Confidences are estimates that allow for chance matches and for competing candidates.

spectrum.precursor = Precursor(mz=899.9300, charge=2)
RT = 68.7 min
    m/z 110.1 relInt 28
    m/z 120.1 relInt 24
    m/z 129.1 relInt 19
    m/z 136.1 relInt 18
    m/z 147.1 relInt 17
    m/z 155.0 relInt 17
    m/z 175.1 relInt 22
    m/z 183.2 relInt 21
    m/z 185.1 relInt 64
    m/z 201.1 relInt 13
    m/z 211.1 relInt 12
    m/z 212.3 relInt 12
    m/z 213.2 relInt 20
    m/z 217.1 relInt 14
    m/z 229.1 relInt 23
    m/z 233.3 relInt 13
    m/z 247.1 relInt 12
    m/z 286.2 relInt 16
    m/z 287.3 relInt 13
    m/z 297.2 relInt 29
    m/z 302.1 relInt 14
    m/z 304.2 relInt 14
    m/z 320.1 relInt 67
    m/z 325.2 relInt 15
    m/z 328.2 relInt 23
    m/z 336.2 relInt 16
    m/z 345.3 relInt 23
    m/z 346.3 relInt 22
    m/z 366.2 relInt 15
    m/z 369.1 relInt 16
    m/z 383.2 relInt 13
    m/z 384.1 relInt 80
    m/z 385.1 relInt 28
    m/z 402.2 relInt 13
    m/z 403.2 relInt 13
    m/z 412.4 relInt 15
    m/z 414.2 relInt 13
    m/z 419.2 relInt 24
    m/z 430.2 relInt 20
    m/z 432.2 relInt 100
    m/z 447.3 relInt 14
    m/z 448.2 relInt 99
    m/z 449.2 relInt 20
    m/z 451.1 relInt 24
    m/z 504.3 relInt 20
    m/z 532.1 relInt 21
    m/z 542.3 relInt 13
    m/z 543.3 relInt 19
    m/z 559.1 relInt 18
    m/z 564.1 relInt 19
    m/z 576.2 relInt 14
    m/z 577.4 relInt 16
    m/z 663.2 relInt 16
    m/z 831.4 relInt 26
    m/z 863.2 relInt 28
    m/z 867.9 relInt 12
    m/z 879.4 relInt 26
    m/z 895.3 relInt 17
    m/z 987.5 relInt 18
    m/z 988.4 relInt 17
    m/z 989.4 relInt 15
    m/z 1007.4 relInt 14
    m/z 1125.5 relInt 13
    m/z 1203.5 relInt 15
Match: VIN[Deamidated]GFM[Oxidation]IQGGGFEPGMK
Confidence: leaning, 80%
Next best: VIN[Deamidated]GFMIQGGGFEPGM[Oxidation]K - doubtful, 15%
The doubt is over which residue is modified.
Peak annotations (top candidate): 147.1 [y1] | 432.2 [y4] | 879.4 [y9] | 1007.4 [y10] | 213.2 [b2] | 328.2 [b3] | 532.1 [b5] | 129.1 [y1-H2O] | 414.2 [y4-H2O] | 543.3 [y5-H2O] | 185.1 [a2] | 504.3 [a5 or y10++] | 120.1 [immonium F]

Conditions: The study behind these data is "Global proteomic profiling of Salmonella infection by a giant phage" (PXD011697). The specimen is from Salmonella phage SPN3US. Proteolytic enzyme: trypsin. The peptides were measured on Orbitrap Fusion Lumos. Low-resolution MS/MS; allow 0.5 m/z on fragment masses.